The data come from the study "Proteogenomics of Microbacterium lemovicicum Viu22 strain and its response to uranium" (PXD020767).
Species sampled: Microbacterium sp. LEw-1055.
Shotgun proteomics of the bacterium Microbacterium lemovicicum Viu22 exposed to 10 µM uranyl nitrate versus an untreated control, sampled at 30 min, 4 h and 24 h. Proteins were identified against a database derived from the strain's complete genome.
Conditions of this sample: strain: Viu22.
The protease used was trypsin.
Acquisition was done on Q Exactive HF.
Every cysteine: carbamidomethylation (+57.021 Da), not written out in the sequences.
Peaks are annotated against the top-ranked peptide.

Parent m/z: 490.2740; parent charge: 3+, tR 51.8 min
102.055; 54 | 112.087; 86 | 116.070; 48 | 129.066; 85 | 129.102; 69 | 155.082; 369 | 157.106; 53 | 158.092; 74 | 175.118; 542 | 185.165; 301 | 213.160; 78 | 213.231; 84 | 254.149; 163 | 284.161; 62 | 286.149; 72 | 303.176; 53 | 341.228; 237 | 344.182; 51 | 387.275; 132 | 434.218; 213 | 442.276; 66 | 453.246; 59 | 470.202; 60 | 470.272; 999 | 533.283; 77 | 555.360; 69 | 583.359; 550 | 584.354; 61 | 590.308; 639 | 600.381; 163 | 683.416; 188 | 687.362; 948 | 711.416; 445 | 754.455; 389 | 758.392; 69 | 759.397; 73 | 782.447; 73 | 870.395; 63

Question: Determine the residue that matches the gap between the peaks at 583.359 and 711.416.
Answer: The gap equals 128.057 and corresponds to glutamine (Q), which has a residue mass of 128.059.

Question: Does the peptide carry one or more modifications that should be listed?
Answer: Nope.

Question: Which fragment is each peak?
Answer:
| m/z | ion |
|---|---|
| 175.118 | y(1) |
| 303.176 | y(2) |
| 434.218 | y(3) |
| 533.283 | y(4) |
| 590.308 | y(5) |
| 687.362 | y(6) |
| 344.182 | y(6)^2 |
| 758.392 | y(7) |
| 341.228 | b(3) |
| 470.272 | b(4) |
| 583.359 | b(5) |
| 711.416 | b(6) |
| 782.447 | b(7) |
| 157.106 | y(1)-H2O |
| 158.092 | y(1)-NH3 |
| 286.149 | y(2)-NH3 |
| 453.246 | b(4)-NH3 |
| 442.276 | a(4) |
| 555.360 | a(5) |
| 683.416 | a(6) |
| 754.455 | a(7) |
| 155.082 | internal PG |
| 254.149 | internal PGV |
| 102.055 | imm E |
| 112.087 | imm R-NH3 |

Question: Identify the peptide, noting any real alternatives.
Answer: RALELQAPGVMQR (confidence 0.99)

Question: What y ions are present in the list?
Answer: y1, y2, y3, y4, y5, y6 and y7.